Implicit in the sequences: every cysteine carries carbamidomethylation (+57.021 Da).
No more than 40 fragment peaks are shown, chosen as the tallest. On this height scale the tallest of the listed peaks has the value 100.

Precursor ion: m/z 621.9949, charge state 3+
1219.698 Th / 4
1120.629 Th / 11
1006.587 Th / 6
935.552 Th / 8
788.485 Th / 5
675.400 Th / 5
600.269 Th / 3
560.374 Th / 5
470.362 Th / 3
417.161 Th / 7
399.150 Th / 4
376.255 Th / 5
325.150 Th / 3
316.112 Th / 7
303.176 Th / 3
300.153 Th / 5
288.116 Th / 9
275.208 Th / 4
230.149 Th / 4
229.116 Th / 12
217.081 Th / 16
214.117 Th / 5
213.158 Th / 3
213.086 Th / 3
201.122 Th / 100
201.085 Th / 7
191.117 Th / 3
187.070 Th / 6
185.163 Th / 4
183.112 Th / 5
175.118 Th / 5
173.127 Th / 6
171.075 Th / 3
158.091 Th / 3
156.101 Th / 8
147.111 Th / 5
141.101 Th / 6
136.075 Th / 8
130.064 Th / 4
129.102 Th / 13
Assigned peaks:
147.111  y1 +K
275.208  y2 +K
376.255  y3 +T
560.374  y5 +AL
675.400  y6 +D
788.485  y7 +L
935.552  y8 +F
1006.587  y9 +A
1120.629  y10 +N
1219.698  y11 +V
229.116  b2 +DI
129.102  y1-H2O
201.122  a2
187.070  int(DA)
201.085  int(AE)
214.117  int(VN)
217.081  int(TD)
230.149  int(TK)
288.116  int(TDA)
300.153  int(AEV)
316.112  int(DAE)
417.161  int(TDAE)
Matches:
  DITDAEVNAFLDALTKK (99%)
Bond coverage: 11 of 16
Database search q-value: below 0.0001
Species: Nitrospira moscoviensis
Neutral mass: 1862.963 Da
Order taken from the database: D1-I2, T3-E6, A13-L14

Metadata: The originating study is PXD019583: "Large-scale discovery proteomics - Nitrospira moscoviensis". Sample from Nitrospira moscoviensis. Conditions of this sample: run type: fraction series; strain: M-1; genome: NZ_CP011801.1; material: cells; medium: NOB mineral salts medium with nitrite; setting: membrane bioreactor, steady state; extract: soluble protein fraction, high pH reversed-phase fractionated; fraction: high pH fraction 6. Protease: trypsin. Recorded on Q Exactive.